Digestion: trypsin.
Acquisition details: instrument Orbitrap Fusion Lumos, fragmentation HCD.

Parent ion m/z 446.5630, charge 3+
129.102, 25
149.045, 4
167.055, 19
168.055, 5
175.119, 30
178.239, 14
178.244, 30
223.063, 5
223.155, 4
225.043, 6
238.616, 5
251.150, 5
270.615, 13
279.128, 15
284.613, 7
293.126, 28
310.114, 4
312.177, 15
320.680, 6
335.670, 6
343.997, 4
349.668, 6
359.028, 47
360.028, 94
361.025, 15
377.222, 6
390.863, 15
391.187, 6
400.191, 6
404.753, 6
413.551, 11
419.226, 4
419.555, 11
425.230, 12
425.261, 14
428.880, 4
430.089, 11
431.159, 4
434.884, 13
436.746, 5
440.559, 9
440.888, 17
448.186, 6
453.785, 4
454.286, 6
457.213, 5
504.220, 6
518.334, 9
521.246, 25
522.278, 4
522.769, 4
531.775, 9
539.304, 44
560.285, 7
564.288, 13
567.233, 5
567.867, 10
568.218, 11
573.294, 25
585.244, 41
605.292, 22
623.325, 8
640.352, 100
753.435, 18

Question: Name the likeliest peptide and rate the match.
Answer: KM(ox)GDHLTNLHR
Confidence: confident, 99%

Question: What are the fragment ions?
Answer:
175.119  y(1)
223.155  internal HL-28
251.150  internal HL
284.613  b(5)-17^2+
293.126  b(5)^2+
310.114  internal GDH
312.177  y(2)
320.680  y(5)^2+
349.668  b(6)^2+
377.222  y(6)^2+
391.187  b(7)-18^2+
400.191  b(7)^2+
425.230  precursor-64^3+
425.261  y(3)
431.159  b(4)-17
436.746  y(7)-18^2+
440.559  precursor-18^3+
440.888  precursor-17^3+
448.186  b(4)
457.213  b(8)^2+
521.246  b(5)-64
522.278  y(4)-17
522.769  y(9)-18^2+
531.775  y(9)^2+
539.304  y(4)
567.233  b(5)-18
568.218  b(5)-17
573.294  y(10)-64^2+
585.244  b(5)
605.292  y(10)^2+
623.325  y(5)-17
640.352  y(5)
753.435  y(6)